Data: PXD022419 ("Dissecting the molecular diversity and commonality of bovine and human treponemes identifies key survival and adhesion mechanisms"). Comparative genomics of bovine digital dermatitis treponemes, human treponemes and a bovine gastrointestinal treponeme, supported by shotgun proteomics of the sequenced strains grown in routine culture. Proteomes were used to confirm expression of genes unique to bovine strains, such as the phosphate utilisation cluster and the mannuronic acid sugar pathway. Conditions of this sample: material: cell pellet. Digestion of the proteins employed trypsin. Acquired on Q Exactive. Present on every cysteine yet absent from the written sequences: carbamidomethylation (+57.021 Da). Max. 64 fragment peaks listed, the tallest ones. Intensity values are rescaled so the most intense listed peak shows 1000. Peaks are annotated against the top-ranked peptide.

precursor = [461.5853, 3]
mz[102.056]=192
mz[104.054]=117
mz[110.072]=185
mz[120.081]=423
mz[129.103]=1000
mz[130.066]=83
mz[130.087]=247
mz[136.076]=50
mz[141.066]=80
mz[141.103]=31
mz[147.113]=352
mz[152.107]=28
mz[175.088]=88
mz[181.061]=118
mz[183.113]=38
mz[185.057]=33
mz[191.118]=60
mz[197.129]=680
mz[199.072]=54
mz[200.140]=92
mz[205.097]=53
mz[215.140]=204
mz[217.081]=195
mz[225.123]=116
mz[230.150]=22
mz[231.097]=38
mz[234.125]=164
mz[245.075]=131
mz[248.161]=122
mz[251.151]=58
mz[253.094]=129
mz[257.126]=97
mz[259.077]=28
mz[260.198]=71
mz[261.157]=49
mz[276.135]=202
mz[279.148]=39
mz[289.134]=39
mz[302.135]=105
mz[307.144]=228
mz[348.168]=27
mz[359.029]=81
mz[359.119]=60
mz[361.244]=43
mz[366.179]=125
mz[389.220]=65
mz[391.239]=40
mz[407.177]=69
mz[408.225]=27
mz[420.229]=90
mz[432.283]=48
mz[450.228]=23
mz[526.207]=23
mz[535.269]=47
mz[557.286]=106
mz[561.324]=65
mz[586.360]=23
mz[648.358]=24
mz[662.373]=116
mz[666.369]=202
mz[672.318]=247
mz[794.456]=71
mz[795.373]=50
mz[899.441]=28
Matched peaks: 147.11: y1; 261.16: y2; 408.23: y3; 230.15: b2; 586.36: b6; 129.10: y1-H2O; 130.09: y1-NH3; 102.06: E immonium; 104.05: M immonium; 120.08: F immonium
Best candidate: KTVVTGIEM(ox)FNK, 90%
Chemical formula: C61H103N15O19S | Monoisotopic mass: 1381.7275 Da | Mass error: +4.7 ppm | Bond coverage: 5 of 11 | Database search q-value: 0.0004 | Observed mass: 1381.734 Da
Probably mixed in: ELDENIDHLCK [z=3] - 307.14: y2; 420.23: y3; 557.29: y4; 672.32: y5; 899.44: y7